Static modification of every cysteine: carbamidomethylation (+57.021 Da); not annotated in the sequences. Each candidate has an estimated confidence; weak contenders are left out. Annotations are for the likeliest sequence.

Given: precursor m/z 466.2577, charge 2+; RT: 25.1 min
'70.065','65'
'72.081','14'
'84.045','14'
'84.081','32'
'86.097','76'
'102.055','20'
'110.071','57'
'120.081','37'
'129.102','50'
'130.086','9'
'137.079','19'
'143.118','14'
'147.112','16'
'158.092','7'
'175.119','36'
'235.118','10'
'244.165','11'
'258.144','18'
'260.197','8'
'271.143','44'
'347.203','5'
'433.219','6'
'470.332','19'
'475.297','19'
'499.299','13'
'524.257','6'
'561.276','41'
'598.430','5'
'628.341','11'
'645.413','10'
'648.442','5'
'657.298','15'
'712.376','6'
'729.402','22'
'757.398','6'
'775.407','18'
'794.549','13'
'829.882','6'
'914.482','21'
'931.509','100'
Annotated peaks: y1 +R = 175.119, y5 = 499.299, y6 +E = 628.341, y7 +F = 775.407, b3 +RFE = 433.219, b5 +AG = 561.276, b7 +PV = 757.398, y1-NH3 = 158.092, a7 = 729.402, precursor = 931.509, imm(P) = 70.065, imm(V) = 72.081, imm(E-H2O) = 84.045, imm(E) = 102.055, imm(F) = 120.081
First choice: RFEAGPVR 99%
Modifications: none
Chemical formula: C41H66N14O11
Theoretical neutral mass: 930.5035 Da
Mass error: -2.9 ppm
Matched intensity: 45%
Backbone bonds with an ion: 5 of 7
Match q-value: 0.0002
From protein: Small ribosomal subunit protein eS17 (G4VH80)
Position in protein: 60-67
Species: Schistosoma mansoni
Neutral mass: 930.501 Da
Residues whose order the peaks leave open: A4-G5, P6-V7

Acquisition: The sample comes from Schistosoma mansoni. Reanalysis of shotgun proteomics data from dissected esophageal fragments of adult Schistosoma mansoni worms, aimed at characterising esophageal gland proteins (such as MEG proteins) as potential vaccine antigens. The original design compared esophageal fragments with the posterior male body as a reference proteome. Sample details: material: esophageal fragment of adult worm; time: adult, 45 days after mouse infection. The enzyme used for digestion was trypsin. Acquisition instrument: Q Exactive HF.